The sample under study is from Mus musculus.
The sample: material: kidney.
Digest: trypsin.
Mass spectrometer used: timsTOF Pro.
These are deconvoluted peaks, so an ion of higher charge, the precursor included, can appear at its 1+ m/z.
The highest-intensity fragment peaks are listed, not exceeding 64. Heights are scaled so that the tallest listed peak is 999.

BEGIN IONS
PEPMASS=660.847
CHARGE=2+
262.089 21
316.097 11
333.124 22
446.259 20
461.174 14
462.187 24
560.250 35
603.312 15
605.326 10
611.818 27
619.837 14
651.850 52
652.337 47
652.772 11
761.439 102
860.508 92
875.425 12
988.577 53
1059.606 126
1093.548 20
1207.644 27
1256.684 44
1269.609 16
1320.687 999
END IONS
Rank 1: NM(ox)AQVTK(hib)ALDK (fairly confident, 90%)
Molecular formula: C55H97N15O20S | Calculated monoisotopic mass: 1319.6755 Da | Explained intensity: 89% | Bond coverage: 5 of 10 | Protein match: Charged multivesicular body protein 1a (Chmp1a, Q921W0) | Protein positions: 88-98 | Precursor neutral mass: 1319.679 Da
Peak assignments: 262.089 (b2), 316.097 (b3-17), 333.124 (b3), 446.259 (y4), 461.174 (b4), 560.250 (b5), 651.850 (p-18(2+)), 652.337 (p-17(2+)), 761.439 (y6), 860.508 (y7), 875.425 (b7), 988.577 (y8), 1059.606 (y9), 1320.687 (p)